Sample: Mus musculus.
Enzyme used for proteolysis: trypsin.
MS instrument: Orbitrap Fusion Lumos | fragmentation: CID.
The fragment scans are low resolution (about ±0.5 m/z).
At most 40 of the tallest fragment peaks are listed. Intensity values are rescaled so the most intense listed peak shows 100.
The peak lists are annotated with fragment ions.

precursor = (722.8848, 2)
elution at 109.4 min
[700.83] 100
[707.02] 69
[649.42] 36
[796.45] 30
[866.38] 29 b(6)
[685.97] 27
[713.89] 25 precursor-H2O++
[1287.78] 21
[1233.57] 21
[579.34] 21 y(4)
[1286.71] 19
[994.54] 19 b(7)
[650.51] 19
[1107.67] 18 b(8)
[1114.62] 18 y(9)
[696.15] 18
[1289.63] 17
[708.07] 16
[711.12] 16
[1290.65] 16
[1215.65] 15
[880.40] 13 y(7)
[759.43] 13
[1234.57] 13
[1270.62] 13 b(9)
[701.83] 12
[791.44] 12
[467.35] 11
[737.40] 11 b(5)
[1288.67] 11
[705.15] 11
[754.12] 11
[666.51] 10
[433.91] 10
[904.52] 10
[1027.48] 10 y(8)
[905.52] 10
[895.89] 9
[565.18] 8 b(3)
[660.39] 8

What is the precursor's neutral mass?
First m/z − 1.00728, then × 2: 1443.755 Da.

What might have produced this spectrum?
[TMT6plex]-TSFTAEQLYR
Conf.: 0.99

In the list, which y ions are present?
y4, y7, y8 and y9.

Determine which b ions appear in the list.
b3, b5, b6, b7, b8 and b9.

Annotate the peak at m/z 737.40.
You are looking at b(5) at m/z 737.40, which corresponds to the first 5 residues (TSFTA), charge 1+.

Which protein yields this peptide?
Ventral anterior homeobox 1 (Vax1, Q2NKI2), residues 105 to 114; it is shared, with other genes numbering 1.